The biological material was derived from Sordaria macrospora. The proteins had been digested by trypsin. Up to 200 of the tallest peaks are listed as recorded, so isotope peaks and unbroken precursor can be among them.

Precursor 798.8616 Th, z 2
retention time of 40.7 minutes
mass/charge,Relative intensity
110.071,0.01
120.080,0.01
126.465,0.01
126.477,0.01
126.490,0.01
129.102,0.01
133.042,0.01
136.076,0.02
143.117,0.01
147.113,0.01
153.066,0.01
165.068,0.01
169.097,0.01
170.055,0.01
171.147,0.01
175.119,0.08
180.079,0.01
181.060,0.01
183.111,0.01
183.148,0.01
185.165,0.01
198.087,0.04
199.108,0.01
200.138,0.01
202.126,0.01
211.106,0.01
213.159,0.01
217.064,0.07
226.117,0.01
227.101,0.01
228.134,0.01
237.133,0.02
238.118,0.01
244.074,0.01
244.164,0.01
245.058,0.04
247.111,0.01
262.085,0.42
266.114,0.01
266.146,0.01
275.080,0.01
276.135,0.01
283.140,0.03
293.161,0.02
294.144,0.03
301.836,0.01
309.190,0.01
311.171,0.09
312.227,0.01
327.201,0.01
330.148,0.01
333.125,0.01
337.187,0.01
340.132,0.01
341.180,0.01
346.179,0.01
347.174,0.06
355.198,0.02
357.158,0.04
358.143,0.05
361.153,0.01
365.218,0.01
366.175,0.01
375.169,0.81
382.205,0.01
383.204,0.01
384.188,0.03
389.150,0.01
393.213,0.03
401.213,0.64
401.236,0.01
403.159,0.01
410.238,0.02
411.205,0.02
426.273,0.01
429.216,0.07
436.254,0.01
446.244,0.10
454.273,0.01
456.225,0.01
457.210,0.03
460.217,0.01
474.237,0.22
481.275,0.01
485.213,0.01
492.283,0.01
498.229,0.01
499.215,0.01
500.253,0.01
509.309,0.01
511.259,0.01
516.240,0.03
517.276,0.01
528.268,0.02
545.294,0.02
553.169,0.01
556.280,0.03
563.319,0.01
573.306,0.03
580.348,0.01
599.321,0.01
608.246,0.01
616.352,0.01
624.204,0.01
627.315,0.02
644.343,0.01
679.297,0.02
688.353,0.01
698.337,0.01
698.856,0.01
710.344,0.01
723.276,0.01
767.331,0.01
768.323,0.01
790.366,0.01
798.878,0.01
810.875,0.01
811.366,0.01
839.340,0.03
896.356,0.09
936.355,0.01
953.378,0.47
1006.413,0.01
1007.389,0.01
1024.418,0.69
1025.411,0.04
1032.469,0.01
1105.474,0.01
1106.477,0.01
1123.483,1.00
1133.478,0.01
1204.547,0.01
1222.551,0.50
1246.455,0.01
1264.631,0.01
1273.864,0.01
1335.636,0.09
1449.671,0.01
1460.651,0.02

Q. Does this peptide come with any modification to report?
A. Yes. Present: oxidation on M1 and carbamidomethylation on C9.

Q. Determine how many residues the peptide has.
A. 14 residues.

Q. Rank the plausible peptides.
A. M[Oxidation]NLVVAGGC[Carbamidomethyl]YDPER - very high, 99%

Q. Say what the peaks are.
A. 133.042 [C(cam) immonium], 136.076 [Y immonium], 175.119 [y1], 185.165 [int LV-CO], 198.087 [b2-CH4SO], 199.108 [int PE-CO], 200.138 [int NL-CO], 213.159 [int LV], 227.101 [int PE], 228.134 [int NL], 244.074 [b2-H2O], 245.058 [b2-NH3], 262.085 [b2], 275.080 [int GGC[Carbamidomethyl]], 311.171 [b3-CH4SO], 312.227 [int LVV], 327.201 [int NLV], 347.174 [a3], 357.158 [b3-H2O], 358.143 [b3-NH3], 375.169 [b3], 383.204 [y3-H2O], 384.188 [y3-NH3], 401.213 [y3], 410.238 [b4-CH4SO], 426.273 [int NLVV], 446.244 [a4], 456.225 [b4-H2O], 457.210 [b4-NH3], 474.237 [b4], 498.229 [y4-H2O], 499.215 [y4-NH3], 509.309 [b5-CH4SO], 516.240 [y4], 556.280 [b5-NH3], 573.306 [b5], 580.348 [b6-CH4SO], 616.352 [a6], 627.315 [b6-NH3], 644.343 [b6], 679.297 [y5], 839.340 [y6], 896.356 [y7], 936.355 [y8-NH3], 953.378 [y8], 1006.413 [y9-H2O], 1007.389 [y9-NH3], 1024.418 [y9], 1105.474 [y10-H2O], 1106.477 [y10-H2O+i], 1123.483 [y10], 1204.547 [y11-H2O], 1222.551 [y11], 1335.636 [y12], 1449.671 [y13]